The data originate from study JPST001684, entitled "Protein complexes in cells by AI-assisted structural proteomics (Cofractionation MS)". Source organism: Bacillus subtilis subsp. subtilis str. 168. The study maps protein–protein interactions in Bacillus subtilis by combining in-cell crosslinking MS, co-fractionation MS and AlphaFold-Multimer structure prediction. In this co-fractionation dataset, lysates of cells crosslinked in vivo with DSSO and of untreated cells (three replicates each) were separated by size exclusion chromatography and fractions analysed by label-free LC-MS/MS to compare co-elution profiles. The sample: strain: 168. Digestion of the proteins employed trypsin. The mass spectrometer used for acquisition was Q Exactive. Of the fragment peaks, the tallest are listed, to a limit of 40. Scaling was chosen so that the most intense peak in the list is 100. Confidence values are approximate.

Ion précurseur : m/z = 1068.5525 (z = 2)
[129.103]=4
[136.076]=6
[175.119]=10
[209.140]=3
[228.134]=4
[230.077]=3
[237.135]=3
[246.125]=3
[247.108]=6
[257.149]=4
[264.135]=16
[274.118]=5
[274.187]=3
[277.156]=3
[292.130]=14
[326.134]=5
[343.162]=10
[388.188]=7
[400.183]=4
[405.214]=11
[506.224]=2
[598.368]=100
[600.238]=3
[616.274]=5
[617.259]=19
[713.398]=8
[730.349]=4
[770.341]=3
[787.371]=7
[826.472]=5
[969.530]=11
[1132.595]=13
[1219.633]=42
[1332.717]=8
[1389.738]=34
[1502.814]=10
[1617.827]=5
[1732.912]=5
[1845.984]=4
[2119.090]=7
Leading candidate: QYLNDLGISYE(me)IDPNLVR
Confidence: 90%
Alternative assignments: none
Calculated mass: 2135.0899 Da
Share of listed intensity explained: 85%
Stretches of unproven order: Q1-Y2, N4-D5, P14-L16
Labelled peaks: 136.076 = immonium Y, 175.119 = y1, 228.134 = internal LN, 230.077 = internal ND, 257.149 = internal E(me)I, 264.135 = a2, 274.118 = b2-H2O, 274.187 = y2, 277.156 = internal YL, 292.130 = b2, 343.162 = internal LND, 388.188 = b3-NH3, 400.183 = internal NDLG, 405.214 = b3, 506.224 = internal YLND, 598.368 = y5, 616.274 = b5-H2O, 617.259 = b5-NH3, 713.398 = y6, 826.472 = y7, 969.530 = y8, 1132.595 = y9, 1219.633 = y10, 1332.717 = y11, 1389.738 = y12, 1502.814 = y13